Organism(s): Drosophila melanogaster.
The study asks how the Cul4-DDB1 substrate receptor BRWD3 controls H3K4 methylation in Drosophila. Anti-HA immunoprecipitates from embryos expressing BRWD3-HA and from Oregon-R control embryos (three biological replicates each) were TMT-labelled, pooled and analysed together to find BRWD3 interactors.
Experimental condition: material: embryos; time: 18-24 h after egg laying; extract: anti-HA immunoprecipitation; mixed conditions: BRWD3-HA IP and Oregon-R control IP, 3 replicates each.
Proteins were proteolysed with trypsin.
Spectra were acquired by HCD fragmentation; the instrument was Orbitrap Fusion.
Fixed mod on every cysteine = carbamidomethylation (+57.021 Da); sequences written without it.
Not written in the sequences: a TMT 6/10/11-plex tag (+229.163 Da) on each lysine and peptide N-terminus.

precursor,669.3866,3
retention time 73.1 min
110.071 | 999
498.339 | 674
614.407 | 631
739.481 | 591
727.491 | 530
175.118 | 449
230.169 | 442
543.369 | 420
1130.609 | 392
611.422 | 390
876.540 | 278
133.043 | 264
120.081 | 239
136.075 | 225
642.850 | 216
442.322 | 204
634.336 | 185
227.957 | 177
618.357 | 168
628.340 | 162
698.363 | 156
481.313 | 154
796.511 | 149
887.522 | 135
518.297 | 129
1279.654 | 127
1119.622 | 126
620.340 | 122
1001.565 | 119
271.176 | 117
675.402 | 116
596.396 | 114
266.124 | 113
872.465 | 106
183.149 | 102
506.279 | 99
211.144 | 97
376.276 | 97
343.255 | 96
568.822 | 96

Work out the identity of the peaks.
y1 +R 175.118; y4 +PLI 498.339; y5 +I 611.422; y6 +Q 739.481; y7 +H 876.540; y9 +NE 1119.622; y10 +C 1279.654; b1 +L 343.255; b2 +V 442.322; b3 +T 543.369; b4 +A 614.407; b5 +L 727.491; b6 +C 887.522; b7 +N 1001.565; b8 +E 1130.609; b9²⁺ +H 634.336; b10²⁺ +Q 698.363; y2-NH3 271.176; y4-NH3 481.313; b4-H2O 596.396; int IP-CO 183.149; int IP 211.144; int HQ 266.124; imm(H) 110.071; imm(C(cam)) 133.043; tag ion 230.169

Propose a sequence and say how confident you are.
  LVTALCNEHQIPLIR (firm, 99%)

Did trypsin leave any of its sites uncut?
None.

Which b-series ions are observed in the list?
b1, b2, b3, b4, b5, b6, b7, b8, b9 and b10.

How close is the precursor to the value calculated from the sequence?
m/z (calc) = 669.3855; error = +1.7 ppm.

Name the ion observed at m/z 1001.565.
The identity of the m/z 1001.565 peak is b7: the first 7 residues (LVTALCN), charge 1+.